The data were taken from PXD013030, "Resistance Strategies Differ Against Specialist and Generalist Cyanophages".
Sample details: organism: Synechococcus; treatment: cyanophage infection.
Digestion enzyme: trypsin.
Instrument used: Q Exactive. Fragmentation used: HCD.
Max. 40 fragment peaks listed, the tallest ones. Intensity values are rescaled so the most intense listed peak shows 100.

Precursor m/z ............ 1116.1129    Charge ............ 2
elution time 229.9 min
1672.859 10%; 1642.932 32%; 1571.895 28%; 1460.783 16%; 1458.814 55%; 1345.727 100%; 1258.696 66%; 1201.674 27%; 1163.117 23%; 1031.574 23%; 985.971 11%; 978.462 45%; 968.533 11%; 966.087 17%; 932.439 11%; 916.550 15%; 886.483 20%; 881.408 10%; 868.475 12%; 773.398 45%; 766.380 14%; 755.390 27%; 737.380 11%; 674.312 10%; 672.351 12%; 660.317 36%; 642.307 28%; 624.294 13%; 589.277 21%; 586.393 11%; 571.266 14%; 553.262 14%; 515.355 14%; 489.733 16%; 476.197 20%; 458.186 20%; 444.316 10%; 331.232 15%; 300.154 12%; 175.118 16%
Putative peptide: TDSTAIALLSGGLDSATAAALAIK [secure]
Mods: none
Theoretical neutral mass: 2230.2056 Da
Error: +2.5 ppm
Cleavages seen: 13 of 23
Order not shown by the fragments: T1-A5, G12-L13, S15-A18, A22-K24
Fragment annotation: {"y3 +AIK": 331.23, "y4 +L": 444.32, "y5 +A": 515.36, "y6 +A": 586.39, "y10": 916.55, "y11 +D": 1031.57, "y13 +GL": 1201.67, "y14 +G": 1258.70, "y15 +S": 1345.73, "y16 +L": 1458.81, "y17 +L": 1571.90, "y18 +A": 1642.93, "b5": 476.20, "b6 +I": 589.28, "b7 +A": 660.32, "b8 +L": 773.40, "b9 +L": 886.48, "b5-H2O": 458.19, "b6-H2O": 571.27, "b7-H2O": 642.31, "b8-H2O": 755.39, "b9-H2O": 868.48}